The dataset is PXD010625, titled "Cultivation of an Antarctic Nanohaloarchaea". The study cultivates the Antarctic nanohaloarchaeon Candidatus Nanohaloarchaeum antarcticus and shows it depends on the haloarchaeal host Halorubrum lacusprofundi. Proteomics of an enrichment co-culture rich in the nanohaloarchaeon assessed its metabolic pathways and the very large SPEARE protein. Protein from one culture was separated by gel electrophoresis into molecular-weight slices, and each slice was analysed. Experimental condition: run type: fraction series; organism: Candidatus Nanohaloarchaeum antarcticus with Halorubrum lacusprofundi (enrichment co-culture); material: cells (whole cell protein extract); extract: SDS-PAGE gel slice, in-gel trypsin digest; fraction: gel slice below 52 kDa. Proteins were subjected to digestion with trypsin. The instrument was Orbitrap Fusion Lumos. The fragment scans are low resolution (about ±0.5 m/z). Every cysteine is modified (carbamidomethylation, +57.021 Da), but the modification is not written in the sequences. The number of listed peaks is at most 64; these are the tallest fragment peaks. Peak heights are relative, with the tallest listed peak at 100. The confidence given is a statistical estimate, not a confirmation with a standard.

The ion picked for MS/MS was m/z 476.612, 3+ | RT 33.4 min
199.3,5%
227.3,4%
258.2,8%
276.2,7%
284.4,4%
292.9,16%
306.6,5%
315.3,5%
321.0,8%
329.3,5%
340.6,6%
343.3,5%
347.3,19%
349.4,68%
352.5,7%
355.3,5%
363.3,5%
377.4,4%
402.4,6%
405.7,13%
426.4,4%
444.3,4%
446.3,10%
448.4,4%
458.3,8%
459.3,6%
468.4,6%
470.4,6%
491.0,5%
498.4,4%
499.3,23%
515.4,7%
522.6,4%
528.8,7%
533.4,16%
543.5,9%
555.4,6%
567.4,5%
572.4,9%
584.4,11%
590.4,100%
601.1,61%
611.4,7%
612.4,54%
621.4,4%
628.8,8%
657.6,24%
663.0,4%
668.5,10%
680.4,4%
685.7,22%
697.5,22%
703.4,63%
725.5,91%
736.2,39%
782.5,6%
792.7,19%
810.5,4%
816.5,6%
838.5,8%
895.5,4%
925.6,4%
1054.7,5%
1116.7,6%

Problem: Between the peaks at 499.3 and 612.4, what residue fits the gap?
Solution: Gap: 113.1 | Match: leucine or isoleucine (L/I) | Residue mass: 113.1

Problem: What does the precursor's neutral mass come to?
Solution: That works out to 1426.814 Da: (m/z − 1.00728) × 3.

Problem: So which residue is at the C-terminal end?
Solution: The residue is lysine (K).

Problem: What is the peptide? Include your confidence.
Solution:
#1 GGIDRLLLGSVAEK 99%

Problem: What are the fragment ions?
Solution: 258.2 = y2-18, 276.2 = y2, 347.3 = y3, 352.5 = y7^2+, 363.3 = b7^2+, 446.3 = y4, 448.4 = b9^2+, 499.3 = b5, 515.4 = y5-18, 533.4 = y5, 543.5 = y10^2+, 572.4 = y6-18, 584.4 = a6, 590.4 = y6, 601.1 = y11^2+, 612.4 = b6, 657.6 = y12^2+, 697.5 = a7, 703.4 = y7, 725.5 = b7, 816.5 = y8, 838.5 = b8, 895.5 = b9

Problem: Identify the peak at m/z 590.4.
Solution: The signal at m/z 590.4 is annotated y6: the last 6 residues (GSVAEK), charge 1+.

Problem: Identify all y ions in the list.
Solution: y2, y3, y4, y5, y6, y7, y8, y10, y11 and y12.

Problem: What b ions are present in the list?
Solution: b5, b6, b7, b8 and b9.